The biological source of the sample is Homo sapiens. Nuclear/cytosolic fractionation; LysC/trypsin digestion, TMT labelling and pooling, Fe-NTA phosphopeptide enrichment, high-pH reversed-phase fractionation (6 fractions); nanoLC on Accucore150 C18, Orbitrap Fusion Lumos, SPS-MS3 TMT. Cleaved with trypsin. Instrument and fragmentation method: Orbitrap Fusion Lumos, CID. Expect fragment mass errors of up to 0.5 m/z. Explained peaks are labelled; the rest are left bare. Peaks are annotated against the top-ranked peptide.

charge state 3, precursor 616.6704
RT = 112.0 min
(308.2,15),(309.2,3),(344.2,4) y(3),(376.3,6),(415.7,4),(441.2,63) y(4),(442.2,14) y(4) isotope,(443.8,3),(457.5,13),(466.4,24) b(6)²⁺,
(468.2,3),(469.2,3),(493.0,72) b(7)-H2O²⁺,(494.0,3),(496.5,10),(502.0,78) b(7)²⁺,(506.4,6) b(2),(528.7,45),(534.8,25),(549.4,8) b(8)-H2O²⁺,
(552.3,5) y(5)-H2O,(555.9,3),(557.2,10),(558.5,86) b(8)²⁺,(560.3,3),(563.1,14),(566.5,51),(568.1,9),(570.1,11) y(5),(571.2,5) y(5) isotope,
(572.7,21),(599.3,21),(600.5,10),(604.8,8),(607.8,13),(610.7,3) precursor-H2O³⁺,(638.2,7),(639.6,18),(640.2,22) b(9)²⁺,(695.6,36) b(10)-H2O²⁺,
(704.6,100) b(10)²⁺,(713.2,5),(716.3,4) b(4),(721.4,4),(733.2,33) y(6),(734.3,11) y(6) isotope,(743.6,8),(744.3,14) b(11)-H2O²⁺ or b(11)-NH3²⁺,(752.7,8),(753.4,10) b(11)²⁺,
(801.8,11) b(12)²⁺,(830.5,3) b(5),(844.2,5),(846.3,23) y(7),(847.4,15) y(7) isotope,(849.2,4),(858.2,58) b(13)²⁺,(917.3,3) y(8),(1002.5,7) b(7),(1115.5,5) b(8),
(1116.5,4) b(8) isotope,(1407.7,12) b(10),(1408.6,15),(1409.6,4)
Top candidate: [TMT6plex]-YLPLNTALYEPPLD [probable, 90%]
Modified residues: a TMT 6/10/11-plex tag on the N-terminus
Elemental formula: C85[13C]4H135N16[15N]O25
Precursor mass error: -1.4 ppm
Matched intensity: 67%
Bonds covered: 11 of 13
Source protein: PHD finger protein 10 (PHF10, Q8WUB8)
Taxon: Homo sapiens
Neutral mass: 1846.989 Da
Peptide ends: one end was not made by the enzyme